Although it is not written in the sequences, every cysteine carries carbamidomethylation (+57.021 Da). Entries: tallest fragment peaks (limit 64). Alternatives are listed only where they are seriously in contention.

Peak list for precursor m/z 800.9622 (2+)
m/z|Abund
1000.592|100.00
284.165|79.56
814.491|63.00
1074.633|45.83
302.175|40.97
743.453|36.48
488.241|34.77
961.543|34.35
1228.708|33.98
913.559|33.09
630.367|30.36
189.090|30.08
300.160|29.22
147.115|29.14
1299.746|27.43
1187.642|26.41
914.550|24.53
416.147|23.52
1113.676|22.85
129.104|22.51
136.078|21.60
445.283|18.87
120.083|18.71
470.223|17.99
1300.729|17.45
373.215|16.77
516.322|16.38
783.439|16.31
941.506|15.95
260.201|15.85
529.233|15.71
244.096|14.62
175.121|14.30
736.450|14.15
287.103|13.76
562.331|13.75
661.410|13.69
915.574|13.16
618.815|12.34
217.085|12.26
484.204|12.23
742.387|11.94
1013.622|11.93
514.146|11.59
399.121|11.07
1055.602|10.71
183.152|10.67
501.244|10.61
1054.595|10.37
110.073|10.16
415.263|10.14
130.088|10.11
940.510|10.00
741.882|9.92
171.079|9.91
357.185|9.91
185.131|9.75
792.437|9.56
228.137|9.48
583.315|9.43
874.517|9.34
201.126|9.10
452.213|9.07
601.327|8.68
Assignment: STIADISVALNAGQIK (99%)
Chemical formula: C69H121N19O24
Monoisotopic mass: 1599.8832 Da
Precursor mass error: +16.6 ppm
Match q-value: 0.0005
From protein: Enolase (eno, A0A1D2K5L8)
Residues: 376-391
Protein's organism: Brochothrix thermosphacta
Neutral mass: 1599.910 Da
Termini: one end was not made by the enzyme
Order not shown by the fragments: S1-T2, G13-Q14
Matched peaks: 1000.592 [y10+]; 284.165 [b3-H2O+]; 814.491 [y8+]; 302.175 [b3+]; 743.453 [y7+]; 488.241 [b5+]; 1228.708 [y12+]; 913.559 [y9+]; 630.367 [y6+]; 189.090 [b2+]; 300.160 [internal IAD]; 147.115 [y1+]; 1299.746 [y13+]; 1113.676 [y11+]; 129.104 [y1-H2O+]; 445.283 [y4+]; 373.215 [b4+]; 516.322 [y5+]; 260.201 [y2+]; 130.088 [y1-NH3+]; 171.079 [b2-H2O+]; 185.131 [internal IA]; 228.137 [internal LN]; 583.315 [b6-H2O+]; 201.126 [internal IS]; 601.327 [b6+]

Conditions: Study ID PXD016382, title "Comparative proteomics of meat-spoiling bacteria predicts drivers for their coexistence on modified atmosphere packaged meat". Experimental condition: material: bacterial cells; medium: meat simulation medium; time: exponential growth phase. Proteins were proteolysed with trypsin. Tandem mass spectra were obtained on Q Exactive HF-X by means of HCD fragmentation.